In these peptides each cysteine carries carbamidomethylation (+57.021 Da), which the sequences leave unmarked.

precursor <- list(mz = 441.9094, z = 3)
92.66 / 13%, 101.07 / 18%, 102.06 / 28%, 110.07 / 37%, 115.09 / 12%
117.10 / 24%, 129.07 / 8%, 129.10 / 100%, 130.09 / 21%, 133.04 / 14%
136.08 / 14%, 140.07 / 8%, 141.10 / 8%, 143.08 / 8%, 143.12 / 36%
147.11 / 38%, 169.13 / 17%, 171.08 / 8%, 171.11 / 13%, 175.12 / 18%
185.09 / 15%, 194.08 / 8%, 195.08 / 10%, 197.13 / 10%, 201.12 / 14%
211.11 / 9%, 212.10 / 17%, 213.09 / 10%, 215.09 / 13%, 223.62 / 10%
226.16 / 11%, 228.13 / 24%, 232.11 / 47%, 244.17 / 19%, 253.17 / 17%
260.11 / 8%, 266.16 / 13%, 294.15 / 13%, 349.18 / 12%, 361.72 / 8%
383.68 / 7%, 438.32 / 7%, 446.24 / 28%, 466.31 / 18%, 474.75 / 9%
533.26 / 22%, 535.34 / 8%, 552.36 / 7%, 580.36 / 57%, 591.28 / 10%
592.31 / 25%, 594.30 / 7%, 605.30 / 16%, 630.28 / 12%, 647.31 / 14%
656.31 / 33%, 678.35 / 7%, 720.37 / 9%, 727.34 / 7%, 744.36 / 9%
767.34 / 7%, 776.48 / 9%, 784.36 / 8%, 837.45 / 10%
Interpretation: IRPVNPNSPSSR
How sure: confident
Modified residues: none | Calculated monoisotopic mass: 1322.7055 Da | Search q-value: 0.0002 | Protein: FMR1 autosomal homolog 2 (FXR2, A0A671XTU1) | Protein positions: 112-123 | Precursor neutral mass: 1322.706 Da | Residues whose order the peaks leave open: I1-V4
Fragment annotation: 175.12: y1 | 223.62: y4++ | 253.17: b2-NH3 | 349.18: y3 | 438.32: a4 | 446.24: y4 | 466.31: b4 | 533.26: y5 | 552.36: a5 | 580.36: b5 | 630.28: y6-NH3 | 647.31: y6 | 727.34: y7-NH3 | 744.36: y7

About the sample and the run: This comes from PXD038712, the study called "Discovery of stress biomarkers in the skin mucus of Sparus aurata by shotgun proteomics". Sample from Sparus aurata. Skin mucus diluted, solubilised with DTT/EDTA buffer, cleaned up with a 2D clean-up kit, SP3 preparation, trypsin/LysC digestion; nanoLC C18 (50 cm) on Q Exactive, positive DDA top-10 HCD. Sample conditions: material: skin mucus; treatment: hypoxia. Peptides were produced with trypsin as the protease. Run on Q Exactive.